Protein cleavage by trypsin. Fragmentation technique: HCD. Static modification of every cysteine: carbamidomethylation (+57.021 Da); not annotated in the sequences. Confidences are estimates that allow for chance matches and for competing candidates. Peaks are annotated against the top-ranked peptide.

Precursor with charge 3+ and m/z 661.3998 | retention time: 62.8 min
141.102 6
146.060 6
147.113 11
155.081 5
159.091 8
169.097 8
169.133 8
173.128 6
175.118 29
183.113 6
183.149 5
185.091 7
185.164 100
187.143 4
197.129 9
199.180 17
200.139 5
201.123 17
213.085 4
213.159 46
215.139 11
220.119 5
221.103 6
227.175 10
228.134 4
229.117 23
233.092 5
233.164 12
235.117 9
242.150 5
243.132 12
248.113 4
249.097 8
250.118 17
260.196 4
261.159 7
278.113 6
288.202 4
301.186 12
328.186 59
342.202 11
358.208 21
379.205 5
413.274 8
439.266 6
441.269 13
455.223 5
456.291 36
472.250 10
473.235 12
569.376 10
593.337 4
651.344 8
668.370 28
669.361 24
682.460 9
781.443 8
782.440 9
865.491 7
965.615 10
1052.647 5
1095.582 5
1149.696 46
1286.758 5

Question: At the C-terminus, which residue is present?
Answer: Arginine (R).

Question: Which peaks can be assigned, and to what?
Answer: 185.164 -> a2, 1149.696 -> y11, 213.159 -> b2, 456.291 -> y4, 175.118 -> y1, 342.202 -> b3, 569.376 -> y5, 965.615 -> y9, 682.460 -> y6, 413.274 -> int. SVLI, 439.266 -> y4-NH3, 1286.758 -> y12, 1052.647 -> y10, 288.202 -> y2

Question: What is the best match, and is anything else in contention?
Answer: LVELLQHPSPSVLIPALR
Estimated probability: 99%
Not ruled out: n/a

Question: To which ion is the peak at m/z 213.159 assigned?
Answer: Ion b2 is the peak at m/z 213.159: the first 2 residues (LV), charge 1+.

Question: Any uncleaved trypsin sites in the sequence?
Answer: It has none.